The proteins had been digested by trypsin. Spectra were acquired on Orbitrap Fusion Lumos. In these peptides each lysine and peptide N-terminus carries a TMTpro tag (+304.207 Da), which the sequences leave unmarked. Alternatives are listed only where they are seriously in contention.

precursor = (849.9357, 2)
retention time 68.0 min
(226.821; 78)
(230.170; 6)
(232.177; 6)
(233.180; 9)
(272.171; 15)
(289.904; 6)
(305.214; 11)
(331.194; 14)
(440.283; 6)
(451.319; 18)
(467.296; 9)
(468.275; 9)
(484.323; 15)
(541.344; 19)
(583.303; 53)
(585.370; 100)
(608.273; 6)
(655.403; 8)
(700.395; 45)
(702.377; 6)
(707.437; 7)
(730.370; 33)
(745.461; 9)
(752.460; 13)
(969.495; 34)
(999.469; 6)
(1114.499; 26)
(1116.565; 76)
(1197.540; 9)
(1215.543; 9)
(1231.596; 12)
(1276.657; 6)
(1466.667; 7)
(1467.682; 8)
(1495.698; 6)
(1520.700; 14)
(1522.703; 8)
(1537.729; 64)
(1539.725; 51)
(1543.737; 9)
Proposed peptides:
#1 YDFPGDDTPIVR, 0.99
Modifications: only the fixed ones | Molecular formula: C71[13C]7H116N16[15N]2O24 | Calculated monoisotopic mass: 1697.8585 Da | Precursor mass error: -1.0 ppm | Intensity explained: 54% | Cleavages seen: 6 of 11 | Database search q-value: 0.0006 | Termini: one end was not made by the enzyme | Stretches of unproven order: P4-D6, P9-R12
Labelled peaks: y4 484.323, y5 585.370, y6 700.395, y9 969.495, y10 1116.565, y11 1231.596, b1 468.275, b2 583.303, b3 730.370, b6 999.469, b7 1114.499, b8 1215.543, y4-NH3 467.296, b8-H2O 1197.540, a1 440.283, a3 702.377, intact tag 305.214